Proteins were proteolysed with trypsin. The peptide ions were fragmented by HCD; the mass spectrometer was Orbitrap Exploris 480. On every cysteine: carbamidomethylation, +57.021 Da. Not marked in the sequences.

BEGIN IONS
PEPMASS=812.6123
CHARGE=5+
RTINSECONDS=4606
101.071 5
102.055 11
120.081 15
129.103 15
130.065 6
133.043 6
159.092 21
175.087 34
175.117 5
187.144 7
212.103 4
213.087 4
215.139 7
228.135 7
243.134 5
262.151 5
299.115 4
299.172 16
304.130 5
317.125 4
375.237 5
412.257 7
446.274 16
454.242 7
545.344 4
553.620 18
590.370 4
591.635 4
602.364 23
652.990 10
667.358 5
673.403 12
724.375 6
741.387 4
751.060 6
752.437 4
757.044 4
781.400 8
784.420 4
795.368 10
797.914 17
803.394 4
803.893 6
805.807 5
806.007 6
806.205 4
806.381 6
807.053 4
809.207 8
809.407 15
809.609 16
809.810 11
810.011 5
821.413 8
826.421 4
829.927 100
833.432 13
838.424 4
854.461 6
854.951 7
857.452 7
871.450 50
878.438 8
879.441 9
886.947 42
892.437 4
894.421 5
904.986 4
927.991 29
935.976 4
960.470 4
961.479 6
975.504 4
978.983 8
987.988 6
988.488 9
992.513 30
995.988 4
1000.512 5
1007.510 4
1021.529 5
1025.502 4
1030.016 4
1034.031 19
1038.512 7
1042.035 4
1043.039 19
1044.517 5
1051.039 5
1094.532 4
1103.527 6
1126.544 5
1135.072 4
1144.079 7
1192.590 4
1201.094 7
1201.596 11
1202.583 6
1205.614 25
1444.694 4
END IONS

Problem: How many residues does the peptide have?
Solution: It contains 36 residues.

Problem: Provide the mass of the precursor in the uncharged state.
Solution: That works out to 4058.025 Da: (m/z − 1.00728) × 5.

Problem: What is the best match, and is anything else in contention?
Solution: LNALKPDNRIESEGGFIETW(+15.99)NPNNKPFQCAGVALSR - 0.90

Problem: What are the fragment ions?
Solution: {"101.071": "Q immonium", "102.055": "E immonium", "120.081": "F immonium", "133.043": "C(cam) immonium", "159.092": "W immonium", "175.117": "y1+", "212.103": "int NP", "213.087": "int PD", "215.139": "int IE-CO", "228.135": "b2+", "243.134": "int IE", "262.151": "y2+", "299.172": "b3+", "304.130": "int TW(+15.99)", "317.125": "int W(+15.99)N", "375.237": "y3+", "412.257": "b4+", "446.274": "y4+", "454.242": "int PNNK", "545.344": "y5+", "553.620": "y15+++", "591.635": "y16+++", "602.364": "y6+", "667.358": "y12++", "673.403": "y7+", "724.375": "y13++", "752.437": "b7+", "781.400": "y14++", "797.914": "b15++", "809.207": "p-NH3^5", "809.407": "p-NH3^5 iso1", "809.609": "p-NH3^5 iso2", "809.810": "p-NH3^5 iso3", "821.413": "y15-NH3++", "829.927": "y15++", "833.432": "y8+", "871.450": "b16++", "878.438": "y16-NH3++", "886.947": "y16++", "927.991": "b17++", "978.983": "y17-H2O++", "987.988": "y17++", "988.488": "y17++ iso1", "992.513": "b18++", "1034.031": "b19-H2O++", "1038.512": "y18++", "1043.039": "b19++", "1135.072": "b20-H2O++", "1144.079": "b20++", "1192.590": "b21-NH3++", "1201.094": "b21++", "1201.596": "b21++ iso1", "1205.614": "y11+"}

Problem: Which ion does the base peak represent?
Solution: The annotation at m/z 829.927 is y15++, which stands for the last 15 residues (PNNKPFQCAGVALSR), charge 2+.

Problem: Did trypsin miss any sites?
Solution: No cut occurred after R9, so the count is 1.